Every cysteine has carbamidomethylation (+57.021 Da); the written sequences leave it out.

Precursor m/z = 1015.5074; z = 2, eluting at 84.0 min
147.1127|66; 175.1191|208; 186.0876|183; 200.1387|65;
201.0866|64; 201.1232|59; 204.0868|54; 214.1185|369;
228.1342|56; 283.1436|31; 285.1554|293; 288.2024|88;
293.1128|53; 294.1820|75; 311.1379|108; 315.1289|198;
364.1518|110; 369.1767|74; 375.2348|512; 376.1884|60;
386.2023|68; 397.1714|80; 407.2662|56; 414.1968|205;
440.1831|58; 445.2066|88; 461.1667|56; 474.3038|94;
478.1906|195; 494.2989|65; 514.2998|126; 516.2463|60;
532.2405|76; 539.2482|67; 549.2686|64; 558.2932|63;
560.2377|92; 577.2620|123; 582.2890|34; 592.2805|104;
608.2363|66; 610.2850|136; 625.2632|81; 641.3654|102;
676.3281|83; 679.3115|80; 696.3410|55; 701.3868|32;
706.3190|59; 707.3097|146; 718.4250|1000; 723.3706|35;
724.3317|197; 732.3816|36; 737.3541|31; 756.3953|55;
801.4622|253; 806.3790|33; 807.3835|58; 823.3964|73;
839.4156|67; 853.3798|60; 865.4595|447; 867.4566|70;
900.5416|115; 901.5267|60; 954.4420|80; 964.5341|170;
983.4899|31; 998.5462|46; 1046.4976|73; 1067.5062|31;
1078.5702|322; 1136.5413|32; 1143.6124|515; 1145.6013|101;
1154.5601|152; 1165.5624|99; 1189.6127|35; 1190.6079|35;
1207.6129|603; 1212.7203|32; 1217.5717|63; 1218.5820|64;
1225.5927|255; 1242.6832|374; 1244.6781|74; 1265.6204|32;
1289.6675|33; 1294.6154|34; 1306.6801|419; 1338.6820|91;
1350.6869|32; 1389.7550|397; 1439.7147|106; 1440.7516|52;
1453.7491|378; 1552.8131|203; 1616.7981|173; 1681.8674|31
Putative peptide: VNAEYFVENVM(ox)PFVSLR (0.99)
Monoisotopic mass: 2028.9979 Da; Precursor error: +1.2 ppm; Bond coverage: 14 of 16; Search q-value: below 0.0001; Residues the ladder does not order: V1-N2, P12-F13
Peak labels:
- 175.12: y1
- 288.20: y2
- 375.23: y3
- 474.30: y4
- 718.43: y6
- 865.46: y7
- 964.53: y8
- 1078.57: y9
- 1207.61: y10
- 1306.68: y11
- 1453.75: y12
- 214.12: b2
- 285.16: b3
- 414.20: b4
- 577.26: b5
- 724.33: b6
- 823.40: b7
- 1165.56: b10
- 801.46: y7-64
- 1143.61: y10-64
- 1189.61: y10-18
- 1242.68: y11-64
- 1389.76: y12-64
- 1552.81: y13-64
- 1681.87: y14-64
- 397.17: b4-17
- 560.24: b5-17
- 706.32: b6-18
- 707.31: b6-17
- 806.38: b7-17
- 386.20: a4
- 549.27: a5
- 186.09: int(NA)
- 201.09: int(AE)
- 201.12: int(SL)
- 283.14: int(YF-28)
- 293.11: int(EY)
- 311.14: int(YF)
- 315.13: int(NAE)
- 364.15: int(AEY)
- 376.19: int(FVE)
- 440.18: int(EYF)
- 478.19: int(NAEY)
- 539.25: int(EYFV)
- 1190.61: y10-18 iso1

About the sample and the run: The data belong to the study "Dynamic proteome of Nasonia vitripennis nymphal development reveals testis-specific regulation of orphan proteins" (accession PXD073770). The specimen is from Nasonia vitripennis. Protease used: trypsin. Acquired on Q Exactive HF.